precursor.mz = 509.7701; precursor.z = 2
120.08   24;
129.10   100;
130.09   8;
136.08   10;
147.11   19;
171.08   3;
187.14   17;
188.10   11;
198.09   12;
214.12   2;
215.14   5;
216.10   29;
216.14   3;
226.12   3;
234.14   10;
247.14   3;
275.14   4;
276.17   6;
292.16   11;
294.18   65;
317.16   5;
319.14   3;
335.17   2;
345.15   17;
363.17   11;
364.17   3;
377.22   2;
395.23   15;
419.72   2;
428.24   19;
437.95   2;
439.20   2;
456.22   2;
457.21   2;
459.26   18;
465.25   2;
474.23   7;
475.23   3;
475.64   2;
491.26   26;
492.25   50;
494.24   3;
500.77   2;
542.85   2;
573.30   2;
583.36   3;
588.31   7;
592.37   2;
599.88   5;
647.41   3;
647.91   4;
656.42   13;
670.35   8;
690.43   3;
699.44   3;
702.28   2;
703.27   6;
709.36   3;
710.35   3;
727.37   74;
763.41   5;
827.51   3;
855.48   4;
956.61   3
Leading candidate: YKGPNPQSK
Confidence: confident, 99%
Mods: none | Molecular formula: C45H71N13O14 | Mass error: +1.3 ppm | Matched intensity: 42% | Source protein: Metal dependent phosphohydrolase (Amuc_0264, B2UMF8) | Protein's organism: Akkermansia muciniphila | Observed mass: 1017.526 Da | Order not fixed by the main ion series: P6-Q7
Annotated peaks: {"129.10": "y(1)-H2O", "130.09": "y(1)-NH3", "136.08": "Imm-Y", "147.11": "y(1)", "216.14": "y(2)-H2O", "234.14": "y(2)", "275.14": "b(2)-NH3", "292.16": "b(2)", "419.72": "y(8)-NH3++", "428.24": "y(8)++", "459.26": "y(4)", "500.77": "precursor-H2O++", "573.30": "y(5)", "670.35": "y(6)", "709.36": "y(7)-H2O", "710.35": "y(7)-NH3", "727.37": "y(7)"}

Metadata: The biological material was derived from Akkermansia muciniphila ATCC BAA-835. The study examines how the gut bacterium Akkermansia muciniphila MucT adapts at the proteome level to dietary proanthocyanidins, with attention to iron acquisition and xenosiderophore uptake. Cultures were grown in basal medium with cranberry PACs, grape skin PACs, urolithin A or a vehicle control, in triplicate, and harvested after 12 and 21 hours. Experimental condition: strain: MucT (ATCC BAA-835); material: cells; medium: basal medium; treatment: vehicle control; time: 12 h. Proteins were subjected to digestion with trypsin. MS/MS on Orbitrap Exploris 480, fragmentation by HCD.